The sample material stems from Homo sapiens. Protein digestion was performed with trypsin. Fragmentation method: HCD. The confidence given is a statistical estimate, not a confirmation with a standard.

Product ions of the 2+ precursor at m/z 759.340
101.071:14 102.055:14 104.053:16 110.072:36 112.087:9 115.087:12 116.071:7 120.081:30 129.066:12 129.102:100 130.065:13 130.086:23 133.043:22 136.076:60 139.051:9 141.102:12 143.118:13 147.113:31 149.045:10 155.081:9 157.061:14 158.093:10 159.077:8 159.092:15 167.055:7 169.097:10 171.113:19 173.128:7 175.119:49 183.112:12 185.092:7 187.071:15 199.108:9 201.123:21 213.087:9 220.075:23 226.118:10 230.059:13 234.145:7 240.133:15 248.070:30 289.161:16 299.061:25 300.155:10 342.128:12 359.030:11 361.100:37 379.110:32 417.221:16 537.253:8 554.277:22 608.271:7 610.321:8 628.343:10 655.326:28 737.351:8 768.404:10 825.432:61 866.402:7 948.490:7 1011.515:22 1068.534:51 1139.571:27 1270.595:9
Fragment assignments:
175.119,y(1) +R
289.161,y(3) +GG
417.221,y(4) +Q
554.277,y(5) +H
655.326,y(6) +T
768.404,y(7) +L
825.432,y(8) +G
1011.515,y(9) +W
1068.534,y(10) +G
1139.571,y(11) +A
1270.595,y(12) +M
248.070,b(2) +C(+57.02)S
379.110,b(3) +M
158.093,y(1)-17
537.253,y(5)-17
230.059,b(2)-18
361.100,b(3)-18
133.043,a(1)
220.075,a(2)
129.066,int AG
143.118,int GL-28
171.113,int GL
101.071,imm. Q
104.053,imm. M
110.072,imm. H
112.087,imm. R-17
159.092,imm. W
Likeliest peptide: C(+57.02)SMAGWGLTHQGGR, firm
Mods: carbamidomethylation on C1; Cleavages seen: 11 of 13; Protein match: Granzyme M (GZMM, P51124); Residues: 145-158; Neutral mass: 1516.665 Da; Order taken from the database: C1-S2